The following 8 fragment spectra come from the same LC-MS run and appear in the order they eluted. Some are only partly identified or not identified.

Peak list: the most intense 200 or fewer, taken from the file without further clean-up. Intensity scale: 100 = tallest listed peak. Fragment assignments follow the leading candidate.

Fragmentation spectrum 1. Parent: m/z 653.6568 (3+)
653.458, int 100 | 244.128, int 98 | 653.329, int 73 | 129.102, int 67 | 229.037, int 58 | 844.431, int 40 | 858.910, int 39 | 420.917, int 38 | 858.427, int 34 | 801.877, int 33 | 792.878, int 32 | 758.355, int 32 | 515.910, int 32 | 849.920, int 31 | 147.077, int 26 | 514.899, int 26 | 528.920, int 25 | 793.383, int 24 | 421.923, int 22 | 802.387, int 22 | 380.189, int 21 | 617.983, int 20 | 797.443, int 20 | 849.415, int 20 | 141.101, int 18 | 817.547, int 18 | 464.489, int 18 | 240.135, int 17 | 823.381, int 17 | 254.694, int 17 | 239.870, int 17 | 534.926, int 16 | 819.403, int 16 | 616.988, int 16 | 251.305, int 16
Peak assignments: y1 +Q = 147.077; y2 +P = 244.128; b14^2 = 758.355; b15^2 +S = 801.877; b16^2 +L = 858.427; b15-H2O^2 = 792.878; b16-H2O^2 = 849.415; b16-NH3^2 = 849.920; b15-H2O^2 iso1 = 793.383
Putative peptide: GKDSHHPARTAHYGSLPQ 0.25 or KDSHHPARTAH(+57.02)YGSLPQ 0.10 or KDSH(+57.02)HPARTAHYGSLPQ 0.10 or KDSHH(+57.02)PARTAHYGSLPQ 0.10

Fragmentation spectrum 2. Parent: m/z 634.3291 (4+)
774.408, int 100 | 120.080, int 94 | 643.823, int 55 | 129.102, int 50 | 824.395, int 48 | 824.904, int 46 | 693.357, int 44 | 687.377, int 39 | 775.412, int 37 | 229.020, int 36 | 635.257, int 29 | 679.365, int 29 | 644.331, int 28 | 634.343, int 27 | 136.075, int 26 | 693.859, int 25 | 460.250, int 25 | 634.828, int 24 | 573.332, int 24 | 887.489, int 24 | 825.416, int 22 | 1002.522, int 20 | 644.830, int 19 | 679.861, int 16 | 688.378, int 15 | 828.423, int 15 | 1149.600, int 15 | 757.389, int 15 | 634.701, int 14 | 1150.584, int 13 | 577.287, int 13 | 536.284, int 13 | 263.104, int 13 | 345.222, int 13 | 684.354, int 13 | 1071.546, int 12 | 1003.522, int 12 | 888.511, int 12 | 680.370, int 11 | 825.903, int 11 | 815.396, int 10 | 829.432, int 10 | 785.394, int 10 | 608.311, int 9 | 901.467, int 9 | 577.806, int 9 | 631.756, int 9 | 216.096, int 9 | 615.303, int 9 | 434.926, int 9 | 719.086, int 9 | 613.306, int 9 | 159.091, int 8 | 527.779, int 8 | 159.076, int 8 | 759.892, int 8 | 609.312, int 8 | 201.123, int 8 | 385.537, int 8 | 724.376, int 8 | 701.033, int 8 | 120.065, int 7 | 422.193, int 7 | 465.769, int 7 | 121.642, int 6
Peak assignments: y3 +RLG = 345.222; y4 +D = 460.250; y5 +L = 573.332; y6 +N = 687.377; y7 +S = 774.408; y8 +I = 887.489; y9 +D = 1002.522; y10 +F = 1149.600; b8 = 828.423; b11 +TAA = 1071.546; b11^2 = 536.284; b13^2 +TG = 615.303; b14^2 +G = 643.823; b15^2 +V = 693.357; b17^2 +FD = 824.395; y7-NH3 = 757.389; b12-H2O^2 = 577.806; b15-H2O^2 = 684.354; b17-H2O^2 = 815.396; internal GT = 159.076; internal IS = 201.123; internal GTG = 216.096; internal FD = 263.104; imm F = 120.080; y6 iso1 = 688.378; b15^2 iso1 = 693.859; y7 iso1 = 775.412; b8 iso1 = 829.432; y9 iso1 = 1003.522
Putative peptide: KRGTGGVD(+57.02)TAATGGVFDISNLDRLG 0.50 or K(+57.02)RGTGGVDTAATGGVFDISNLDRLG 0.10 or (+57.02)-KRGTGGVDTAATGGVFDISNLDRLG 0.10
Localization is not certain.

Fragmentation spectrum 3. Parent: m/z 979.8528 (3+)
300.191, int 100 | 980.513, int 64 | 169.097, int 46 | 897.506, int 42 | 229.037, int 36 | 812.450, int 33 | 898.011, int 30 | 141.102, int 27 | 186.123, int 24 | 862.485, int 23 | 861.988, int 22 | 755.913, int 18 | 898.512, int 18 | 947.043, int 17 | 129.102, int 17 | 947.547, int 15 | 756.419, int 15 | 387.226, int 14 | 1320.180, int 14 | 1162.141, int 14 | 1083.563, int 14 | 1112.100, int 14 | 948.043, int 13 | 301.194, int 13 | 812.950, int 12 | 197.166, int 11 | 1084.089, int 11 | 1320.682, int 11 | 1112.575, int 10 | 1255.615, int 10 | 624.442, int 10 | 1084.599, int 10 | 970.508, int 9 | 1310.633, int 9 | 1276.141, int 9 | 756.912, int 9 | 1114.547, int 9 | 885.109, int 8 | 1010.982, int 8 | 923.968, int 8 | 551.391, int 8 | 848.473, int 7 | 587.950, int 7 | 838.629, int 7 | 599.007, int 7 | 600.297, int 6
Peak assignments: y3 +PAL = 300.191; y4 +S = 387.226; y26^2 = 1320.180; b1 +(+57.02)-K = 186.123; b5 = 624.442; b13^2 = 755.913; b14^2 +I = 812.450; b15^2 +V = 861.988; b16^2 +A = 897.506; b17^2 +V = 947.043; b21^2 = 1112.100; b2-H2O^2 = 141.102; internal PA = 169.097; y3 iso1 = 301.194; b13^2 iso1 = 756.419; b14^2 iso1 = 812.950; b15^2 iso1 = 862.485; b16^2 iso1 = 898.011; b16^2 iso2 = 898.512; b17^2 iso1 = 947.547; b17^2 iso2 = 948.043; y26^2 iso1 = 1320.682
Putative peptide: (+57.02)-KLIIVEGC(+57.02)QRQGAIVAVTGDGVNDSPAL 0.20 or K(+57.02)LIIVEGC(+57.02)QRQGAIVAVTGDGVNDSPAL 0.15
Localization is not certain.

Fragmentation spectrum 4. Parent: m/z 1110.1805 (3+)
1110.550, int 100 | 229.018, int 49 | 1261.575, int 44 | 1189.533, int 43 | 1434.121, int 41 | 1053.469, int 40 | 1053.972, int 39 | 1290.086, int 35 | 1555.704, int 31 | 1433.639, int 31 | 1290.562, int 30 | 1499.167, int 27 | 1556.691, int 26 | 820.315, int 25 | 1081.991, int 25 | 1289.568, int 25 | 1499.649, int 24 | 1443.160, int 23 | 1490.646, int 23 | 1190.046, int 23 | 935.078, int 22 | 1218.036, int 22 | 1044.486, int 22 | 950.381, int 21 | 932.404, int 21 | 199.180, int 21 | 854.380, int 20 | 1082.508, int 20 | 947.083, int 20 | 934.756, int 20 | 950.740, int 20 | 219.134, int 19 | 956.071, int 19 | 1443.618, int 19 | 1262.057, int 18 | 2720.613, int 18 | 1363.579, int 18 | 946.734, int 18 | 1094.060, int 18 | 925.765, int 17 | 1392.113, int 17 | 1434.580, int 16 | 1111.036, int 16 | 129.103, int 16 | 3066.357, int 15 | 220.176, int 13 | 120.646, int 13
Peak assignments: y2 +IS = 219.134; b7 = 820.315; b18^2 = 1053.469; b19^2 +G = 1081.991; b22^2 +GGT = 1189.533; b23^2 +G = 1218.036; b24^2 +S = 1261.575; b25^2 +G = 1290.086; b26^2 +M(+15.99) = 1363.579; b27^2 +G = 1392.113; b29^2 +TL = 1499.167; b30^2 +L = 1555.704; b18-H2O^2 = 1044.486; b28-H2O^2 = 1433.639; b28-NH3^2 = 1434.121; b29-NH3^2 = 1490.646; b18^2 iso1 = 1053.972
Putative peptide: KEAESC(+57.02)DC(+57.02)LQ(+0.98)GFQLTHSLGGGTGSGM(+15.99)GTLLIS 0.30 or KEAESC(+57.02)DC(+57.02)LQ(+0.98)GFQLTHSLGGGTGSGM(+15.99)GTLLLS 0.30 or KEAESC(+57.02)DC(+57.02)LQGFQ(+0.98)LTHSLGGGTGSGM(+15.99)GTLLIS 0.25

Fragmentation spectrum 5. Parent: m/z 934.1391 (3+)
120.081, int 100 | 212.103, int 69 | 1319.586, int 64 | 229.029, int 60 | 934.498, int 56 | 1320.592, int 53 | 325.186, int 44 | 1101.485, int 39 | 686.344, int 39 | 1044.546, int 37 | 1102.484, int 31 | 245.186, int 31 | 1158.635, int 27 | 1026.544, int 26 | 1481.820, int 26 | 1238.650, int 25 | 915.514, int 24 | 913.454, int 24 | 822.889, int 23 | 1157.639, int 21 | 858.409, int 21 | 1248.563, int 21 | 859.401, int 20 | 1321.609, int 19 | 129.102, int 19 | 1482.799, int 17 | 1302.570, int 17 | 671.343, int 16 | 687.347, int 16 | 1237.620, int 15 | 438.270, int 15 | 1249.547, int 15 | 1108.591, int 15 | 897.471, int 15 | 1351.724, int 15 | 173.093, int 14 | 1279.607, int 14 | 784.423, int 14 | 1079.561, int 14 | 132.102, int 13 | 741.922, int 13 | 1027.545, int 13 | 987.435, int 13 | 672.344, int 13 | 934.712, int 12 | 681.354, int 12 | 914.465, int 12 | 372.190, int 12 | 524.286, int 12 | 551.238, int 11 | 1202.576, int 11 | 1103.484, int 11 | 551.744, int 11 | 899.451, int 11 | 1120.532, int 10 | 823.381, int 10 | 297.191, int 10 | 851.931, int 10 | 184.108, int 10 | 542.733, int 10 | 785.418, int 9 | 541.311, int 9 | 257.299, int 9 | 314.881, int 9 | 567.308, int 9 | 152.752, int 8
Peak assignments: y1 +L = 132.102; y2 +L = 245.186; y8 = 915.514; y9 +E = 1044.546; y10 +L = 1157.639; y13 +PNI = 1481.820; b3 +(+57.02)-KDA = 372.190; b6 +TNV = 686.344; b8 +GD = 858.409; b9 +E = 987.435; b11 +GG = 1101.485; b11^2 = 551.238; b12 +F = 1248.563; b13 +A = 1319.586; y9-H2O = 1026.544; b11-NH3^2 = 542.733; b13-NH3 = 1302.570; b21-NH3^2 = 1120.532; internal AT = 173.093; internal PN-CO = 184.108; internal PN = 212.103; internal PNI = 325.186; internal PNIL = 438.270; internal PNILEN = 681.354; imm F = 120.081; b11^2 iso1 = 551.744; b6 iso1 = 687.347; y9-H2O iso1 = 1027.545; b11 iso1 = 1102.484; b11 iso2 = 1103.484; y10 iso1 = 1158.635; b13 iso1 = 1320.592
Putative peptide: (+57.02)-KDATNVGDEGGFAPNILENKEGLELL 0.25 or KD(+57.02)ATNVGDEGGFAPNILENKEGLELL 0.10
Localization is not certain.

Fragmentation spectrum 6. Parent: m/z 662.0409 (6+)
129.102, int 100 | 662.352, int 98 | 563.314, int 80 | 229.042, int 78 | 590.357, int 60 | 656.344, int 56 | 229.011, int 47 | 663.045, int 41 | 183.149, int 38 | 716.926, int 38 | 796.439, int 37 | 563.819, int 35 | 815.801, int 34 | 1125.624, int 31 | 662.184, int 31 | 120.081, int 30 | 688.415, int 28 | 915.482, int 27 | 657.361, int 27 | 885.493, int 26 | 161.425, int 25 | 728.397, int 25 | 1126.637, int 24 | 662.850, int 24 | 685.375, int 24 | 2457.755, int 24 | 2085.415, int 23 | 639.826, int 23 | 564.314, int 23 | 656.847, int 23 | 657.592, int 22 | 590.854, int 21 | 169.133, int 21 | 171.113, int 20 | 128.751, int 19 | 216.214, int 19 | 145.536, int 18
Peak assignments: y8 = 915.482; y10 +PI = 1125.624; y10^2 = 563.314; y12^2 +GE = 656.344; b6 = 657.361; b7 +A = 728.397; b11^2 = 590.357; b13^2 +PV = 688.415; b14^2 +G = 716.926; y10^2 iso1 = 563.819; b11^2 iso1 = 590.854; y12^2 iso1 = 656.847; y10 iso1 = 1126.637
Putative peptide: KVLD(+57.02)SGAPIKIPVGPETLGRIMNVIGEPIDERGPIKT 0.30 or (+57.02)-KVLDSGAPIKIPVGPETLGRIMNVIGEPIDERGPIKT 0.05
Localization is not certain.

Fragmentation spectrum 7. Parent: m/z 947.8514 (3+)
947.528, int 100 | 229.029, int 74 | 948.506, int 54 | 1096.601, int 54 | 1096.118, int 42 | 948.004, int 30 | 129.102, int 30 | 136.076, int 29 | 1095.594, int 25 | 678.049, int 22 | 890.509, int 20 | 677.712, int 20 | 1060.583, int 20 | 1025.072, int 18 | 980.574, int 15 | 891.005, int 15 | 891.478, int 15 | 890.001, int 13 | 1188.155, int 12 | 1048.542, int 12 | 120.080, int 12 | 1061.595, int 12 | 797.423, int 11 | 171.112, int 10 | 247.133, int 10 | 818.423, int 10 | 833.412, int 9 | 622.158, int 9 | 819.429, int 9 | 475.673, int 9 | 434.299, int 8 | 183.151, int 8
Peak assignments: y2 +LD = 247.133; b17^2 = 890.509; b20^2 +PTA = 1025.072; b21^2 +A = 1060.583; b22^2 +A = 1096.118; b24^2 +IA = 1188.155; imm Y = 136.076; b17^2 iso1 = 891.005
Putative peptide: KDAGTIAGLNVLRIIN(+0.98)EPTAAAIAYGLD 0.30 or KDAGTIAGLN(+0.98)VLRIINEPTAAAIAYGLD 0.20
Localization is not certain.

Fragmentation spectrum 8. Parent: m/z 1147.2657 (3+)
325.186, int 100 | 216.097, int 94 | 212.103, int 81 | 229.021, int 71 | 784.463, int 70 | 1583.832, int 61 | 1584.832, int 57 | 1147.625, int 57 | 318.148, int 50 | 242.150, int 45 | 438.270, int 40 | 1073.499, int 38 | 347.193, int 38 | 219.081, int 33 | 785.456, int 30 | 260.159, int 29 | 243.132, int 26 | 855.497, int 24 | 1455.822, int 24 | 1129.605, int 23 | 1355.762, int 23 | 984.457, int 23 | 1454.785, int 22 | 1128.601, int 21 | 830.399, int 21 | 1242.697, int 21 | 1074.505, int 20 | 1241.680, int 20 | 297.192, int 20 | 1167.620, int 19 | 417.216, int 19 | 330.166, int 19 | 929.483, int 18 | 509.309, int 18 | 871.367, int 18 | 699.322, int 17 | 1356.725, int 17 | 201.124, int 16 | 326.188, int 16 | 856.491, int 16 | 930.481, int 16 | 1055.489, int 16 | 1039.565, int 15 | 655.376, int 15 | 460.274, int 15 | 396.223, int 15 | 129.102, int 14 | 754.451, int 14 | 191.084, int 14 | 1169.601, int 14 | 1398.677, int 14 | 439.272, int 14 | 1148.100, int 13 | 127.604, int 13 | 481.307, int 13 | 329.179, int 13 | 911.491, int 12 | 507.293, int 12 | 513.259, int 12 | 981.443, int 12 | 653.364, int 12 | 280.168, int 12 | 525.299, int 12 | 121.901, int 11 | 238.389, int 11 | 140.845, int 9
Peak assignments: y2 +QL = 260.159; y3 +S = 347.193; y4 +I = 460.274; y7 +PNI = 784.463; y8 +A = 855.497; b2 +SM = 219.081; b3 +V = 318.148; b4 +V = 417.216; b8 = 830.399; b9 +V = 929.483; b11 +KA = 1128.601; b12 +L = 1241.680; b13 +N = 1355.762; b14 +V = 1454.785; b15 +E = 1583.832; y2-H2O = 242.150; y2-NH3 = 243.132; y3-H2O = 329.179; y3-NH3 = 330.166; b7-H2O = 699.322; b10-H2O = 1039.565; a2 = 191.084; internal GTG = 216.097; internal PNI = 325.186; internal LAPN = 396.223; internal PNII = 438.270; internal PNIIS = 525.299; internal PNIISQ = 653.364; internal PNI iso1 = 326.188; internal PNII iso1 = 439.272; b9 iso1 = 930.481; b11 iso1 = 1129.605; b15 iso1 = 1584.832
Putative peptide: SMVVQDGIVKALNVEPDGTGLTC(+57.02)SLAPNIISQL 0.90
Precursor mass error: +0.4 ppm; Intensity explained: 59%; Protein's organism: Homo sapiens; Specificity: one end was not made by the enzyme

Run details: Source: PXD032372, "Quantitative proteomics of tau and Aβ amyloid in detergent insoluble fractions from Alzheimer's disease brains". The sample under study is from Homo sapiens. Sample conditions: material: frontal cortex; clinical group: Alzheimer's disease. The digesting enzyme was Lys-N. Which instrument and fragmentation? Orbitrap Eclipse and HCD.